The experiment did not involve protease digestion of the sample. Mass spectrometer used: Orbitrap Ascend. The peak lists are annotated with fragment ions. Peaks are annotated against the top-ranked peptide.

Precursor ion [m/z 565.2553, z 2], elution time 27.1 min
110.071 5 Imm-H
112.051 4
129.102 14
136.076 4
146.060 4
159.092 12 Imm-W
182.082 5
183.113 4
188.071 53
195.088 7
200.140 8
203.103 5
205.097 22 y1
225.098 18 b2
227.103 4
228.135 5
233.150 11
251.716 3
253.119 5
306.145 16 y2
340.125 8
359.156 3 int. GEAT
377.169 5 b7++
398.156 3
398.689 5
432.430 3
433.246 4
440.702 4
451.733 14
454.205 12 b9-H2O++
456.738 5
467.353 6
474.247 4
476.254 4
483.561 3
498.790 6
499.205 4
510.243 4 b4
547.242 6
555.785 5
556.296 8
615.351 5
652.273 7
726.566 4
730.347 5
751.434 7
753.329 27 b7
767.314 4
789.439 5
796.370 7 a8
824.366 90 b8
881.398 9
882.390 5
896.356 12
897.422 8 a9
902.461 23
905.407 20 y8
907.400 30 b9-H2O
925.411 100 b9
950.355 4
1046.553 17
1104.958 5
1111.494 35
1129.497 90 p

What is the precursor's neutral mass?
Take the m/z, subtract 1.00728, multiply what remains by 2, and you get 1128.496 Da.

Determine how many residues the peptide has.
The peptide is 10 residues long.

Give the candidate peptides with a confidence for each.
SHERGGEATW, firm

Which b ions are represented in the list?
b2, b4, b7, b8 and b9.

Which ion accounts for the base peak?
Ion: b9. m/z: 925.411. Corresponds to the first 9 residues (SHERGGEAT), charge 1+.

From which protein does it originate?
Golgi reassembly-stacking protein 1 (GORASP1, Q9BQQ3), residues 352 to 361.

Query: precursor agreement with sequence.
Computed m/z 565.2547, giving +1.1 ppm error.